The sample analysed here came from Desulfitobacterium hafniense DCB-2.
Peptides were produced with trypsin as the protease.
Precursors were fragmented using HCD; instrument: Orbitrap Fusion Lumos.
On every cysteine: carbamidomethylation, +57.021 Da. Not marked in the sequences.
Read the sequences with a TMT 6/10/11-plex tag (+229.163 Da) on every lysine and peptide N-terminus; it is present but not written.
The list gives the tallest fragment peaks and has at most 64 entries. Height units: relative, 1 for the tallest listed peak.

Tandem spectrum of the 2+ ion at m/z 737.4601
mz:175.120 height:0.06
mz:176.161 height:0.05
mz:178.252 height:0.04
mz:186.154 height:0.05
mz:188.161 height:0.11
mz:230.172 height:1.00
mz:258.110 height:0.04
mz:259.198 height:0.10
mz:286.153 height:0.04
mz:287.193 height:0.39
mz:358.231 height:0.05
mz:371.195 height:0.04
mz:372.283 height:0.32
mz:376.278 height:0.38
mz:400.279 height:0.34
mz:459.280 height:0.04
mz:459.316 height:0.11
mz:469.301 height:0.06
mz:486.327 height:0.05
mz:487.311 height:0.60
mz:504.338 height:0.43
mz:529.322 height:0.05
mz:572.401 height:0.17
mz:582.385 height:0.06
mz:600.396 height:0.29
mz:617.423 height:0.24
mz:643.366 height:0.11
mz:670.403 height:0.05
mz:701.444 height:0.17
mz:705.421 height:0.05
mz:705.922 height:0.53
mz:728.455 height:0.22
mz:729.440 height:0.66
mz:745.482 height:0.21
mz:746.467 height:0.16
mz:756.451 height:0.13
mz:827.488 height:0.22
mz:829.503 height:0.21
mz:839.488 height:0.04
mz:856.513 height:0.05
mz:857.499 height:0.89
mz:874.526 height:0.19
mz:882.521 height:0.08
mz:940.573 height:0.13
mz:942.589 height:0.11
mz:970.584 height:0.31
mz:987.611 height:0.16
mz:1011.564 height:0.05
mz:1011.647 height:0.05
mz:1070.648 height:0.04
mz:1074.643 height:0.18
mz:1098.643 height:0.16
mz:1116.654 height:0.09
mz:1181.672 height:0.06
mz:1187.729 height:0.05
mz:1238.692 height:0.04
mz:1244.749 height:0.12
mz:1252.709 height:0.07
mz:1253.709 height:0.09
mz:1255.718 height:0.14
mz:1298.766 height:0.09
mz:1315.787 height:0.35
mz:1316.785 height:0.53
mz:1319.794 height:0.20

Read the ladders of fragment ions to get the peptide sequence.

Precursor m/z = 737.4601, charge = 2+, neutral mass = 1472.906 Da.

y ladder from the C-terminus, baseline water + proton = 19.018:
y1 376.278: +357.260 = K(+229.16)
y2 504.338: +128.060 = Q
y3 617.423: +113.085 = L/I
y4 745.482: +128.059 = Q
y5 874.526: +129.044 = E
y6 987.611: +113.085 = L/I
y7 1074.643: +87.032 = S
y8 1187.729: +113.086 = L/I
How far from the last y ion to MH+? 286.18 = G with the terminal +229.16

b ions in order from the N-terminus, measured from a proton (1.007):
b1 287.193: +286.186 = G with the terminal +229.16
b2 400.279: +113.086 = L/I
b3 487.311: +87.032 = S
b4 600.396: +113.085 = L/I
b5 729.440: +129.044 = E
b6 857.499: +128.059 = Q
b7 970.584: +113.085 = L/I
b8 1098.643: +128.059 = Q
Last b ion to whole peptide (MH+, less water): 357.26 = K(+229.16)

The spectrum is assigned to GLSLEQIQK, calculated mass 1472.897 Da. The ladders do not distinguish L from I.

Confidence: 0.99
Peak assignments: 230.172 intact tag, 258.110 internal EQ, 259.198 a1, 287.193 b1, 371.195 internal LEQ, 372.283 a2, 376.278 y1, 400.279 b2, 459.316 a3, 469.301 b3-H2O, 486.327 y2-H2O, 487.311 b3, 504.338 y2, 572.401 a4, 582.385 b4-H2O, 600.396 b4, 617.423 y3, 701.444 a5, 728.455 precursor-H2O²⁺, 729.440 b5, 745.482 y4, 829.503 a6, 839.488 b6-H2O, 856.513 y5-H2O, 857.499 b6, 874.526 y5, 942.589 a7, 970.584 b7, 987.611 y6, 1070.648 a8, 1074.643 y7, 1098.643 b8, 1187.729 y8